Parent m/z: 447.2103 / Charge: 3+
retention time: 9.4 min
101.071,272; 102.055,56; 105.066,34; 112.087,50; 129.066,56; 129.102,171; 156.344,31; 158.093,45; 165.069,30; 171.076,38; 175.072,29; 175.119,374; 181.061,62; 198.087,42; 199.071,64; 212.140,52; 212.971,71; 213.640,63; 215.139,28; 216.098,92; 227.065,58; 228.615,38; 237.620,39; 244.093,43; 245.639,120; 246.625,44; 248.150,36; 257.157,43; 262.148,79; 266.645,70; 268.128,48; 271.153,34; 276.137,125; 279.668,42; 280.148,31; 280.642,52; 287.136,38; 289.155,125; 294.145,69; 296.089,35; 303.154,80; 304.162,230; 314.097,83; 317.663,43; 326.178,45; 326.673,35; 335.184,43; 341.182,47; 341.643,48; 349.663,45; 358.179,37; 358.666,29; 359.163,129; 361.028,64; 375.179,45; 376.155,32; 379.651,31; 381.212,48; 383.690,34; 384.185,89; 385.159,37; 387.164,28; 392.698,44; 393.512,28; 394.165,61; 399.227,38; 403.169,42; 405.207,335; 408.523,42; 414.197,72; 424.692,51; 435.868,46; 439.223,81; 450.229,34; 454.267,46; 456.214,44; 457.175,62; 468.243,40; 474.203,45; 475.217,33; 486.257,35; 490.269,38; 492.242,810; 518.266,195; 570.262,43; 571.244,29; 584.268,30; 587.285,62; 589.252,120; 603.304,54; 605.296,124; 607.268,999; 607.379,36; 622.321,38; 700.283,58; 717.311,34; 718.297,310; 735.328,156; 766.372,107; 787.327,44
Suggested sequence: M(+15.99)KELSQDSTER - very high, 99%
PTMs: oxidation on M1 | Formula: C52H90N16O23S | Calculated monoisotopic mass: 1338.6085 Da | Error: +0.4 ppm | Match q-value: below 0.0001 | Measured neutral mass: 1338.609 Da
Peaks accounted for:
| m/z | ion |
|---|---|
| 101.07 | immonium Q |
| 102.06 | immonium E |
| 112.09 | immonium R-NH3 |
| 158.09 | y(1)-NH3 |
| 175.12 | y(1) |
| 198.09 | internal-SQ-H2O |
| 212.14 | b(2)-CH4SO |
| 216.10 | internal-SQ |
| 237.62 | y(4)-H2O++ |
| 244.09 | internal-QD |
| 246.63 | y(4)++ |
| 276.14 | b(2) |
| 287.14 | y(2)-NH3 |
| 294.15 | b(5)-H2O++ |
| 303.15 | b(5)++ |
| 304.16 | y(2) |
| 341.18 | b(3)-CH4SO |
| 358.18 | b(6)-H2O++ |
| 358.67 | b(6)-NH3++ |
| 359.16 | y(6)-H2O++ |
| 403.17 | y(7)-NH3++ |
| 405.21 | y(3) |
| 424.69 | b(7)++ |
| 454.27 | b(4)-CH4SO |
| 475.22 | y(4)-NH3 |
| 490.27 | a(4) |
| 492.24 | y(4) |
| 518.27 | b(4) |
| 587.29 | b(5)-H2O |
| 589.25 | y(5)-H2O |
| 605.30 | b(5) |
| 607.27 | y(5) |
| 717.31 | y(6)-H2O |
| 718.30 | y(6)-NH3 |
| 735.33 | y(6) |

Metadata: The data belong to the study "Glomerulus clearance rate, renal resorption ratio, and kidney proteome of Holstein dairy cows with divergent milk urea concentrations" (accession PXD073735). Origin (species): Bos taurus. Sample details: strain: German Holstein; material: kidney cortex and medulla; medium: total mixed ration, 15% crude protein. Proteolysis: trypsin. Tandem mass spectra were obtained on Q Exactive HF.